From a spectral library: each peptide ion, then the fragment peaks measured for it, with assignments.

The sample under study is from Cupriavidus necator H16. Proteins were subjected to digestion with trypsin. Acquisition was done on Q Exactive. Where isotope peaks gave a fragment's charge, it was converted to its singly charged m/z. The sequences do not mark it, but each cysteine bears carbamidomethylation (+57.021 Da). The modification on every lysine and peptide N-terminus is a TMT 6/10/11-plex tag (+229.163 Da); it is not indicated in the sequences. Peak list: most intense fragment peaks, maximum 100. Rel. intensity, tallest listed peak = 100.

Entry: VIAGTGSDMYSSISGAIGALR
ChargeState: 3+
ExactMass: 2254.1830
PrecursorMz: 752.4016
moz: [101.0720, 102.0561, 104.0540, 110.0725, 112.0880, 115.0877, 116.0718, 119.0503, 120.0819, 136.0767, 141.0670, 143.1190, 145.0616, 155.0829, 157.0619, 157.1347, 158.0936, 159.0779, 159.0927, 167.0943, 169.1348, 171.1142, 173.1297, 173.1511, 175.1202, 183.1505, 185.0937, 185.1296, 197.1299, 199.1821, 201.1247, 211.1456, 216.0993, 217.1197, 226.1206, 227.1771, 228.0992, 230.1719, 240.1362, 242.0787, 242.1515, 243.1357, 251.1050, 271.1782, 301.2456, 302.1161, 320.1260, 329.2410, 343.2569, 359.2424, 361.1371, 364.7314, 376.2783, 399.2391, 416.2638, 442.3254, 447.3145, 471.2227, 477.3266, 488.2471, 489.3625, 513.3629, 529.3484, 570.3837, 600.3863, 606.3375, 634.3439, 653.4235, 657.4070, 658.3550, 671.4323, 710.4446, 728.4531, 732.3584, 743.4247, 744.4395, 747.4151, 763.4606, 771.4391, 779.4668, 797.4758, 815.4840, 840.5129, 845.4476, 846.5704, 857.5253, 894.4935, 912.5039, 929.5059, 930.5136, 944.5561, 1017.5670, 1031.5897, 1033.5797, 1061.5530, 1194.6439, 1224.6128, 1349.6608, 1380.6738, 1938.0887]
relInt: [5, 4, 26, 19, 5, 3, 2, 4, 16, 80, 2, 4, 2, 3, 3, 4, 5, 3, 10, 3, 3, 3, 6, 4, 35, 4, 3, 3, 4, 6, 8, 3, 4, 6, 3, 4, 3, 39, 3, 5, 8, 3, 3, 8, 6, 3, 3, 15, 4, 3, 2, 3, 23, 8, 16, 18, 4, 2, 3, 3, 6, 19, 9, 13, 6, 2, 4, 10, 32, 5, 14, 12, 7, 11, 3, 66, 3, 5, 5, 3, 2, 3, 2, 4, 5, 15, 11, 19, 2, 100, 18, 6, 31, 3, 37, 9, 4, 3, 5, 4]
ion: [null, null, "imm. M", null, "imm. R-NH3", null, null, null, null, "imm. Y", "GT-H2O internal", "IG-CO internal", "GS internal", null, null, "IA-CO internal", "y1-NH3", "GT internal", null, null, null, "IG internal", "SI-CO internal", null, "y1", null, null, "IA internal", null, null, "SI internal", null, "GTG internal", null, null, null, null, "tag ion", null, null, "IAG internal", null, "YS internal", "y2-NH3", "a1", null, null, "b1", null, "y3", "TGSD internal", null, null, "y4-NH3", "y4", "b2", null, null, null, null, null, "b3", "y5", "b4", "y6", null, null, "b5-H2O", "y7", null, "b5", "b6-H2O", "b6", null, null, "y8", null, null, null, null, "b7-H2O", "b7", null, null, null, "y9", null, "b8-H2O", null, "b8", "y10", null, "y11", null, "b9", "y12", "b10", null, "b12-H2O", null]
Confidence: confident

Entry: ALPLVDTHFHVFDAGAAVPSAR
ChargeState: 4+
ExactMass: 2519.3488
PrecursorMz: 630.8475
moz: [101.0718, 102.0559, 104.0537, 110.0722, 112.0878, 115.0874, 116.0714, 120.0816, 136.0765, 143.1187, 155.0823, 157.0979, 158.0932, 159.0772, 159.0923, 169.0981, 171.1136, 175.1198, 185.0930, 200.1038, 209.1405, 215.1039, 215.6252, 229.1303, 230.1713, 237.1356, 238.1196, 246.1571, 257.1411, 263.1039, 273.1568, 273.2137, 285.1359, 301.2086, 316.1634, 333.1894, 354.1419, 370.2099, 376.2773, 384.2047, 386.2981, 412.2319, 413.2158, 414.2930, 416.2360, 430.2423, 433.2986, 442.3241, 447.3141, 499.2303, 511.3462, 515.8124, 529.3113, 531.3060, 560.3988, 596.4351, 600.3478, 624.4297, 646.3441, 671.3840, 699.4245, 703.3842, 718.3787, 723.4981, 728.4051, 737.3366, 783.4046, 799.4431, 838.5244, 846.5050, 855.4628, 884.4089, 914.4688, 921.5641, 939.5726, 1000.5565, 1012.4638, 1048.6372, 1058.6219, 1061.5394, 1076.6326, 1102.5974, 1106.6285, 1195.7072, 1223.7002, 1261.7483, 1332.7648, 1342.7526, 1360.7595, 1431.8328, 1459.8267, 1512.8428, 1606.8995, 1703.9150, 1721.9241, 1792.9592, 1821.9850, 1831.9698, 1849.9823, 1921.0222]
relInt: [4, 3, 3, 39, 3, 4, 3, 28, 5, 7, 3, 3, 8, 4, 5, 2, 2, 31, 4, 5, 4, 2, 20, 4, 15, 3, 4, 7, 4, 3, 3, 5, 7, 16, 4, 11, 2, 3, 9, 3, 5, 4, 17, 42, 4, 100, 2, 3, 7, 4, 10, 2, 14, 3, 3, 3, 22, 23, 2, 5, 4, 6, 3, 6, 13, 3, 4, 7, 17, 4, 4, 3, 5, 3, 13, 4, 2, 8, 9, 3, 26, 4, 8, 4, 28, 68, 25, 6, 55, 8, 26, 3, 8, 4, 55, 5, 2, 3, 31, 8]
ion: [null, null, null, "imm. H", "imm. R-NH3", null, null, "imm. F", null, "AV-CO internal", null, "PS-CO internal", "y1-NH3", "SA internal", null, null, "AV internal", "y1", "PS internal", "AGA internal", "HV-CO internal", "VD internal", "y4^2", "y2-NH3", "tag ion", "HV internal", null, "y2", "HF-CO internal", "FD internal", null, "a1", "HF internal", "b1", "y3-NH3", "y3", "DTH internal", null, null, "FHV internal", "a2", "y4-H2O", "y4-NH3", "b2", null, "y4", null, null, null, "HVFD internal", "b3", null, "y5", null, null, "a4", "y6", "b4", null, "y7", null, null, null, "b5", "y8", null, null, "y9", "b6", null, null, null, "y10", "b7-H2O", "b7", null, null, "a8", "b8-H2O", "y11", "b8", null, null, "a9", "b9", null, "a10", "b10-H2O", "b10", "a11", "b11", null, "b12", "b13-H2O", "b13", "b14", "a15", "b15-H2O", "b15", "b16"]
Confidence: confident

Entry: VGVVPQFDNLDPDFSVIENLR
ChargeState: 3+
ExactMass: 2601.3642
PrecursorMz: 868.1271
moz: [101.0723, 110.0724, 112.0882, 115.0876, 120.0819, 136.0766, 143.1192, 144.0777, 158.0937, 159.0929, 159.1138, 167.0939, 171.1140, 173.1509, 175.1203, 183.1505, 185.0942, 185.1297, 186.0887, 187.1092, 198.0886, 201.1247, 209.1048, 211.1456, 213.0887, 213.1612, 215.1154, 226.1205, 227.1040, 229.1204, 230.1151, 230.1720, 235.1099, 243.0980, 243.1105, 243.1369, 244.1313, 274.1889, 282.1847, 288.2050, 301.2455, 314.1853, 315.2619, 325.1891, 329.2411, 342.1798, 343.2002, 373.1885, 376.2781, 379.7191, 385.2209, 386.2631, 415.2377, 447.1927, 456.2850, 457.3380, 461.7731, 485.3318, 488.2178, 489.3615, 508.2916, 556.4045, 584.3991, 616.8284, 683.8657, 702.3524, 733.4102, 736.3987, 785.4723, 809.5059, 829.5725, 830.4786, 843.1600, 851.4252, 862.5035, 900.4991, 966.4540, 971.5497, 977.5389, 978.5579, 986.5466, 993.5518, 1037.4938, 1068.7411, 1092.5726, 1109.5764, 1150.5741, 1184.5913, 1185.6354, 1189.6279, 1224.6442, 1262.6133, 1304.6405, 1375.6787, 1393.7034, 1466.7411, 1507.8149, 1744.4823, 2502.0503, 2563.0049]
relInt: [6, 33, 7, 19, 57, 17, 11, 63, 11, 33, 10, 12, 8, 10, 32, 15, 7, 6, 7, 6, 5, 6, 8, 7, 14, 6, 58, 25, 8, 6, 6, 72, 5, 5, 100, 8, 12, 6, 5, 11, 8, 6, 5, 7, 22, 36, 12, 5, 33, 6, 6, 16, 8, 5, 6, 20, 6, 70, 11, 9, 8, 13, 86, 7, 7, 6, 12, 15, 6, 11, 5, 14, 5, 10, 5, 11, 10, 8, 20, 6, 5, 6, 25, 6, 12, 8, 16, 7, 6, 71, 7, 8, 6, 7, 11, 5, 9, 7, 7, 6]
ion: ["imm. Q", null, "imm. R-NH3", null, "imm. F", null, null, null, "y1-NH3", null, null, null, null, null, "y1", null, null, null, null, null, null, null, null, null, null, null, null, null, null, null, null, "tag ion", null, null, null, null, null, null, null, "y2", "a1", null, null, "VPQ internal", "b1", null, null, "PQF internal", null, null, "y3-NH3", "b2", null, "PDFS internal", null, "a3", null, "b3", "PQFD internal", null, null, "a4", "b4", null, null, null, null, null, null, "b6", null, "y7", null, null, null, null, null, null, "y8", null, null, null, null, null, "y9", null, null, null, null, "y10", null, null, "y11", null, null, null, null, null, null, null]
Confidence: confident

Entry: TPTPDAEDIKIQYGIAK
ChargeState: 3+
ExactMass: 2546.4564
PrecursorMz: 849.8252
moz: [101.0717, 110.0721, 120.0815, 136.0764, 143.1186, 155.1267, 156.1238, 158.0933, 171.1136, 173.1505, 175.1199, 186.1539, 199.1087, 213.0881, 229.1677, 230.1713, 259.1979, 272.1735, 284.1234, 287.1929, 303.2244, 313.2448, 331.2194, 343.2558, 376.2772, 386.2622, 413.1683, 447.3145, 463.3091, 471.3501, 485.2940, 501.3239, 528.1956, 529.3201, 533.2778, 560.3983, 610.3760, 617.4196, 681.4141, 726.2947, 741.4016, 763.3525, 780.4840, 890.4088, 891.5157, 908.5416, 941.4828, 998.5399, 1021.6250, 1056.5059, 1088.7094, 1100.1335, 1169.5891, 1223.7639, 1336.8485, 1371.7262, 1378.8846, 1491.9670, 1498.8551, 1526.8486, 1606.9969, 1611.9365, 1639.9376, 1651.9496, 1736.0409, 1739.9966, 1767.9912, 1807.0750, 1864.0298, 1903.0632, 1922.0970, 1931.0609, 1988.0797, 2001.1326, 2019.1530, 2062.1450, 2101.1675, 2107.0125, 2115.0078, 2120.2053, 2133.0227, 2151.0352, 2169.0544, 2172.2119, 2177.0530, 2195.0583, 2213.0674, 2217.2556, 2257.1062, 2283.1079, 2307.1975, 2318.3049, 2329.1809, 2348.3262, 2357.3115, 2374.3247, 2392.3455, 2502.4387, 2529.4529, 2546.4646]
relInt: [1, 2, 3, 4, 1, 3, 2, 1, 4, 18, 5, 6, 3, 2, 2, 58, 2, 1, 2, 8, 18, 1, 38, 2, 18, 2, 2, 12, 3, 1, 2, 2, 3, 8, 2, 3, 2, 12, 2, 1, 9, 1, 11, 1, 3, 10, 2, 2, 7, 10, 1, 1, 1, 2, 5, 2, 8, 24, 3, 13, 4, 2, 6, 3, 2, 1, 6, 14, 2, 2, 2, 2, 5, 1, 20, 4, 3, 2, 2, 3, 5, 7, 3, 4, 3, 6, 3, 28, 2, 2, 3, 5, 5, 4, 2, 7, 34, 10, 9, 100]
ion: ["imm. Q", null, null, "imm. Y", "GI-CO internal", null, null, null, "GI internal", null, null, null, "PT internal", "PD internal", null, "tag ion", null, null, "PDA internal", null, "a1", null, "b1", null, "y1", null, "PDAE internal", "y2", null, "IK internal", null, "a3", "PDAED internal", "b3", null, "y3", null, "y4", null, null, "b5", null, "y5", null, "y6-NH3", "y6", "b7", null, "y7", "b8", null, "y16-H2O^2", "b9", null, null, null, "y8", "y9", "a10", "b10", "y10", "a11", "b11", null, "y11", "a12", "b12", "y12", null, "a13", "y13", "b13", "b14", "y14-H2O", "y14", null, "b15", null, null, "y15", null, null, null, "b16", null, null, null, "y16", null, null, null, null, null, null, null, null, null, null, null, null]
Confidence: confident

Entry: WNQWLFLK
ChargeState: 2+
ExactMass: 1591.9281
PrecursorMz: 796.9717
moz: [101.0718, 102.0560, 103.0550, 104.0538, 110.0723, 112.0879, 116.0716, 120.0817, 133.0865, 136.0765, 141.1031, 143.1190, 145.0978, 155.0822, 155.1270, 158.0936, 159.0925, 167.0828, 167.0938, 168.0780, 169.0986, 169.1346, 171.1136, 173.1508, 175.1200, 183.1142, 183.1503, 185.0933, 185.1661, 186.1540, 187.1452, 197.1298, 201.0881, 211.1452, 212.1045, 213.0886, 215.1411, 226.0842, 227.1037, 229.1691, 230.1716, 243.1108, 244.0948, 245.0784, 245.1295, 248.1818, 253.1452, 258.1103, 300.1725, 301.2103, 301.2459, 313.2458, 314.1396, 315.2609, 326.1724, 329.2408, 343.2565, 376.2779, 388.2573, 416.2519, 429.1895, 442.3249, 489.3622, 502.3010, 504.3388, 523.3472, 530.2940, 541.3215, 547.3231, 575.3732, 594.3835, 630.3593, 636.4310, 658.3547, 713.4052, 749.5151, 759.4958, 771.4478, 774.3970, 805.4766, 816.4383, 826.4935, 844.4344, 912.4969, 927.5418, 928.5430, 929.5259, 935.5956, 957.5172, 1011.5639, 1063.6515, 1076.5919, 1104.5884, 1177.6984, 1217.6681, 1364.7588, 1421.7987, 1437.8186, 1575.9132, 1592.9409]
relInt: [4, 5, 2, 3, 15, 5, 2, 35, 2, 8, 3, 4, 2, 2, 3, 4, 14, 2, 5, 2, 4, 7, 3, 19, 10, 2, 7, 2, 3, 10, 2, 5, 2, 2, 5, 3, 2, 2, 3, 3, 100, 5, 3, 2, 2, 2, 4, 3, 3, 2, 3, 2, 5, 2, 2, 6, 5, 53, 10, 20, 3, 2, 22, 3, 3, 3, 13, 3, 3, 3, 2, 10, 28, 24, 3, 20, 3, 5, 2, 2, 12, 4, 24, 2, 2, 3, 2, 11, 21, 4, 6, 5, 13, 7, 8, 2, 5, 42, 7, 94]
ion: ["imm. Q", null, null, null, null, null, null, "imm. F", null, null, null, null, null, null, null, null, "imm. W", null, null, null, null, null, null, null, null, null, null, null, null, null, null, null, null, null, null, null, null, null, null, null, "tag ion", null, null, null, null, null, null, null, null, null, null, null, null, null, null, null, null, "y1", "a1", "b1", "NQW internal", null, "y2", "a2", null, null, "b2", null, null, null, null, "a3", "y3", "b3", null, "y4", null, null, null, null, "a4", null, "b4", null, null, null, "a5", "y5", "b5", null, "y6", "a6", "b6", "y7", "b7", null, null, null, null, "parent"]
Confidence: confident